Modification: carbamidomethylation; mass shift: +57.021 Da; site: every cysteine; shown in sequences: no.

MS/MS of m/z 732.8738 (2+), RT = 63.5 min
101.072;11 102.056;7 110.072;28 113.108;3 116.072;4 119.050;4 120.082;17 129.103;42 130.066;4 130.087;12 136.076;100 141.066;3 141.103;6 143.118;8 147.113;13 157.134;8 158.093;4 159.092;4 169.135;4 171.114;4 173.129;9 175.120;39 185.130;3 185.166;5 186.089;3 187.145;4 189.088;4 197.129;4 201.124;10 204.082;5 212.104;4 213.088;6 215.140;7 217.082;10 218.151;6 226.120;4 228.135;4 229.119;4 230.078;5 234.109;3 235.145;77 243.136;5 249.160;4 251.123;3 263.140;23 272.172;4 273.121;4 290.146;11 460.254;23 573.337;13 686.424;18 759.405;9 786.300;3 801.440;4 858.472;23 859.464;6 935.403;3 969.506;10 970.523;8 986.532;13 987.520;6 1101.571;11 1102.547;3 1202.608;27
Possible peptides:
1) YVTDQGDIIGIDR, confident, 99%
Modifications: none
Elemental formula: C63H101N17O23
Calculated monoisotopic mass: 1463.7256 Da
Precursor error: +5.1 ppm
Cleavages seen: 8 of 12
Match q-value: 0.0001
Taxon: Kuenenia stuttgartiensis
Observed mass: 1463.733 Da
Residues the ladder does not order: Y1-V2, T3-D4, G6-D7, G10-I11
Matched peaks:
136.076 → Imm-Y
235.145 → a2
175.120 → y1
1202.608 → y11
858.472 → y8
263.140 → b2
460.254 → y4
686.424 → y6
986.532 → y9
573.337 → y5
290.146 → y2
101.072 → Imm-Q
201.124 → VT internal
217.082 → TD internal
969.506 → y9-NH3
173.129 → VT-CO internal
143.118 → IG-CO internal
229.119 → DI internal
158.093 → y1-NH3
189.088 → TD-CO internal
273.121 → y2-NH3
171.114 → IG internal
186.089 → QG internal

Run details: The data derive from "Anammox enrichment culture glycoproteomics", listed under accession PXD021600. Species in the dataset: Candidatus Kuenenia stuttgartensis and Candidatus Brocadia sapporoensis. Experimental condition: material: enrichment culture biomass. The peptides come from proteins digested with trypsin. The fragmentation method was HCD, and the measurements were made on Q Exactive.